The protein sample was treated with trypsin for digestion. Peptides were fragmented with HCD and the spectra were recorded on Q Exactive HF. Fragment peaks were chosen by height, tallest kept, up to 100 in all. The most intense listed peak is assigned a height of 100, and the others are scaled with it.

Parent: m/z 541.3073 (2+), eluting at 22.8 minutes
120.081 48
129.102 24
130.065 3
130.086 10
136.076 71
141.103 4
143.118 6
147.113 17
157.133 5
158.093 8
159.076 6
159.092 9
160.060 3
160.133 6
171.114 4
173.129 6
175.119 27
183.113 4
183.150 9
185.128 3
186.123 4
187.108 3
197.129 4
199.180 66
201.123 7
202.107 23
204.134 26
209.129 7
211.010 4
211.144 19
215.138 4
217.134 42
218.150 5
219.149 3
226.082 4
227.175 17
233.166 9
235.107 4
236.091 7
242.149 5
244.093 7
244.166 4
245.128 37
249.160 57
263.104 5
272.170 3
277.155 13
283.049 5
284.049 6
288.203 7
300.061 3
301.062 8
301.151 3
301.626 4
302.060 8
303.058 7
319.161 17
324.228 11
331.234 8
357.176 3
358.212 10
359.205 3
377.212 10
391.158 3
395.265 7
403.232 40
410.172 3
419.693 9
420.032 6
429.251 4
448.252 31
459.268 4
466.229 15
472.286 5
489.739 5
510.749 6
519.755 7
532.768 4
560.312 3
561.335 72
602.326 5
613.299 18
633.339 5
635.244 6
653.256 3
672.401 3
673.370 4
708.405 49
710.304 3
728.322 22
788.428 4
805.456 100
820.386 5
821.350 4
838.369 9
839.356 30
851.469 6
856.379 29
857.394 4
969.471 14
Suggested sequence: YLPFLATTR
Chance of being right: 0.99
PTMs: none; Molecular formula: C52H80N12O13; Theoretical neutral mass: 1080.5968 Da; Share of listed intensity explained: 50%; Bonds covered: 6 of 8; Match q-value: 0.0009; Order taken from the database: Y1-L2
Annotation: 120.081 (immonium F), 136.076 (immonium Y), 157.133 (LA-CO internal), 158.093 (y1-NH3), 175.119 (y1), 183.150 (LP-CO internal), 185.128 (LA internal), 211.144 (LP internal), 217.134 (PF-CO internal), 245.128 (PF internal), 249.160 (a2), 277.155 (b2), 358.212 (LPF internal), 359.205 (y3-H2O), 377.212 (y3), 403.232 (y7²⁺), 429.251 (PFLA internal), 448.252 (y4), 561.335 (y5), 708.405 (y6), 788.428 (b7-H2O), 805.456 (y7)